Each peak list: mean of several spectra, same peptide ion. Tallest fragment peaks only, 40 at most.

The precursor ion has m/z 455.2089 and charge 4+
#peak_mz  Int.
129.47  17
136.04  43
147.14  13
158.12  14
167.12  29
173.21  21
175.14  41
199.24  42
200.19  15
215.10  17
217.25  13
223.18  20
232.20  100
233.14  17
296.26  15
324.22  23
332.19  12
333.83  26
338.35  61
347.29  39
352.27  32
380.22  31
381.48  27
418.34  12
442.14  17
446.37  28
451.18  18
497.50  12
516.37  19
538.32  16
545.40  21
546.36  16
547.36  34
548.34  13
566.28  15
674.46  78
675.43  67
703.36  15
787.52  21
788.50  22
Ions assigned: 158.12 [y_1-NH3], 175.14 [y_1], 199.24 [b_3 2+], 232.20 [y_2], 347.29 [y_3], 380.22 [b_3-NH3], 446.37 [y_4], 497.50 [y_9-H2O 2+], 547.36 [y_5], 548.34 [y_5 isotope], 566.28 [b_4-NH3], 703.36 [b_5-NH3]
Call: QMHWHSPTEHTVDGR
Match probability: 90%
Modified residues: none
Elemental formula: C77H112N26O24S
Backbone bonds with an ion: 6 of 14
Stretches of unproven order: Q1-H3, W4-H10

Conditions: Source organism: Zea mays. Fragment ions were generated by HCD. Fragments were measured at unit resolution, so match them within 0.5 m/z.